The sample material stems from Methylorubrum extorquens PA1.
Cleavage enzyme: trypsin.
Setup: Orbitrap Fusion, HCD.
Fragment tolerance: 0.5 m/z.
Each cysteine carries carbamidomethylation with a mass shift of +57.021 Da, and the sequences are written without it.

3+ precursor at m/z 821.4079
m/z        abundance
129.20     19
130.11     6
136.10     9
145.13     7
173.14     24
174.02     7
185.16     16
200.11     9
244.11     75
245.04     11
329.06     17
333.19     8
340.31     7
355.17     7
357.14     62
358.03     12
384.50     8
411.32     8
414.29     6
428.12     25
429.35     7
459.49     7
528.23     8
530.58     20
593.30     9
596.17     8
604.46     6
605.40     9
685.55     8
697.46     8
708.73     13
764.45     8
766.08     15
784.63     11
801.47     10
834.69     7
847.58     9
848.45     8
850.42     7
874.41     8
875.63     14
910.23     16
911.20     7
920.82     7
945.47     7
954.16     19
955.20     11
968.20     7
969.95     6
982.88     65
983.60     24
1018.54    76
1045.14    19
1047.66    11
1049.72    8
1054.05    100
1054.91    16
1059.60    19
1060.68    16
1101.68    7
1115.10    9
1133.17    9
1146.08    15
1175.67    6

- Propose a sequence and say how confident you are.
  [Carbamyl]-EALAAGSAAFDKLDPDKDGTLDAK
Probability: 0.90
Could also be: none

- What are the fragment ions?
  y3 (333.19), y6 (604.46), y8 (847.58), y10 (1059.60), y10^2 (530.58), y13^2 (708.73), y14^2 (766.08), y18^2 (954.16), y19^2 (982.88), b1 (173.14), b2 (244.11), b3 (357.14), b4 (428.12), b11 (1047.66), b12 (1175.67), y1-H2O (129.20), y2-H2O (200.11), a1 (145.13), a6 (528.23), b3 isotope (358.03), y10 isotope (1060.68)

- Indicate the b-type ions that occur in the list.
  b1, b2, b3, b4, b11 and b12.

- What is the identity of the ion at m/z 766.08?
  mz=766.08; ion=y14^2; description=the last 14 residues (DKLDPDKDGTLDAK), charge 2+

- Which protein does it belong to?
  Calcium-binding protein (BK022_10105, A0A1S1P9W6), residues 46 to 69; number of other genes with the same peptide: 1.